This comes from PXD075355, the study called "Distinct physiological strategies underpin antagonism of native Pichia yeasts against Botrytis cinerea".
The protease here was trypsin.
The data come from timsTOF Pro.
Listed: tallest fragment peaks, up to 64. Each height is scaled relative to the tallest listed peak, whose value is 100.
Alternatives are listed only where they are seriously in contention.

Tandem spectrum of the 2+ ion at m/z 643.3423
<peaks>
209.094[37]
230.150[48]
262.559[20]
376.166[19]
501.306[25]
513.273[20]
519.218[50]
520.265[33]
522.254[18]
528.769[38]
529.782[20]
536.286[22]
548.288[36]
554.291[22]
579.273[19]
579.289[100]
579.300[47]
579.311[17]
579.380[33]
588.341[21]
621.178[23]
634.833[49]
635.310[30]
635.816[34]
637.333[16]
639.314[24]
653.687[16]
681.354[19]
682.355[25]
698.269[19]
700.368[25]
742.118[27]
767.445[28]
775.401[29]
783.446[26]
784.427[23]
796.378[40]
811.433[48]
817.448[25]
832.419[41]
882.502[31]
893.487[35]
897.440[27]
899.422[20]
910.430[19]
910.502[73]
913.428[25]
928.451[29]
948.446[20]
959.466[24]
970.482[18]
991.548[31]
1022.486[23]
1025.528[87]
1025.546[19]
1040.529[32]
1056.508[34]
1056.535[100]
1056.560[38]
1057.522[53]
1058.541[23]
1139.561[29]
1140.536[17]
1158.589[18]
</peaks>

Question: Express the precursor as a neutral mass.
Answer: Subtract 1.00728 from the m/z and multiply the result by 2: 1284.670 Da.

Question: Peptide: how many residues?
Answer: Peptide length = 11 residues.

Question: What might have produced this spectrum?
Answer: KTPQNELVDNK
ID confidence: 99%

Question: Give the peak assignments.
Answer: {"y10²⁺": 579.289, "y9": 1056.535, "b9": 1025.528, "b8": 910.502, "precursor-NH3²⁺": 634.833, "b7": 811.433, "b2": 230.150, "y9²⁺": 528.769, "b8-NH3": 893.487, "y9-NH3²⁺": 520.265, "a8": 882.502, "b10": 1139.561, "y8": 959.466, "y5": 588.341, "b9²⁺": 513.273, "internal PQNELV": 681.354, "y10-NH3": 1140.536}

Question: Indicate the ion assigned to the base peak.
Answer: m/z 579.289 is y10²⁺: the last 10 residues (TPQNELVDNK), charge 2+.

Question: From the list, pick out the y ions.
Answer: y5, y8, y9 and y10.

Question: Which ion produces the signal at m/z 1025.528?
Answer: The m/z 1025.528 peak is b9, meaning the first 9 residues (KTPQNELVD), charge 1+.